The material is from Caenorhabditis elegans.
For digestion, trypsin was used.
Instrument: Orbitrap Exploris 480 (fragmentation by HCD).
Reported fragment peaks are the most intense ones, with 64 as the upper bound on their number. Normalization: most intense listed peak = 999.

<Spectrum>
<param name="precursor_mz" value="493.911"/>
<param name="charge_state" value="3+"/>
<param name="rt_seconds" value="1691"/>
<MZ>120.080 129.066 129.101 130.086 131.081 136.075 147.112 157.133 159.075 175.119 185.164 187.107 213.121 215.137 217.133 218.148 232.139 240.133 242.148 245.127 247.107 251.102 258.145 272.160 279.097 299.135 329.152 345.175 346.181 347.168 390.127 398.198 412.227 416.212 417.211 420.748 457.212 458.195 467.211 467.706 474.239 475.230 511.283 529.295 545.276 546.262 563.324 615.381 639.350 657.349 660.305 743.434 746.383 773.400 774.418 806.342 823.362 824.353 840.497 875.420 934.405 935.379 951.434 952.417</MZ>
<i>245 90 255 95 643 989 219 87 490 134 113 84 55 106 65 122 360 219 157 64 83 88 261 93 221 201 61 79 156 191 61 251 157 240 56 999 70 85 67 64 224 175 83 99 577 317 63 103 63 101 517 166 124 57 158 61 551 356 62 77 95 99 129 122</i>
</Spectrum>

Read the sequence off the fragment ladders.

Precursor m/z = 493.911, charge = 3+, neutral mass = 1478.711 Da.

The y series is read from the C-terminus and starts from water plus a proton (19.018):
y1 175.119: +156.101 = R
y2 232.139: +57.020 = G
y3 346.181: +114.042 = N
y4 474.239: +128.058 = Q
y5 545.276: +71.037 = A
y6 660.305: +115.029 = D
y7 823.362: +163.057 = Y
From: last y ion; to: whole peptide (MH+); difference: 656.36 = an open gap

b-ion series, N-terminus onward, starting at 1.007 (a proton):
b2 159.075: +158.068 = a gap that may be A + S, or G + T (this step gives no order)
b3 258.145: +99.070 = V
b4 345.175: +87.030 = S
b5 416.212: +71.037 = A
b6 529.295: +113.083 = L/I
b7 657.349: +128.054 = Q

Result: <gap 158.068>VSALQYDAQNGR, incomplete where a mass is shown. I and L are not distinguished.

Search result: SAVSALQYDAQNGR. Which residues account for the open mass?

SA weighs 158.069, for the gap of 158.068.
The peptide's calculated mass is 1478.711 Da.

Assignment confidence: 0.99
Fragment ions:
- 131.081: a2
- 136.075: Imm-Y
- 159.075: b2
- 175.119: y1
- 187.107: int VS
- 232.139: y2
- 240.133: b3-H2O
- 242.148: int LQ
- 251.102: int YD-CO
- 258.145: b3
- 272.160: int SAL
- 279.097: int YD
- 329.152: y3-NH3
- 345.175: b4
- 346.181: y3
- 398.198: b5-H2O
- 416.212: b5
- 457.212: y4-NH3
- 467.211: y8-H2O++
- 467.706: y8-NH3++
- 474.239: y4
- 511.283: b6-H2O
- 529.295: b6
- 545.276: y5
- 657.349: b7
- 660.305: y6
- 806.342: y7-NH3
- 823.362: y7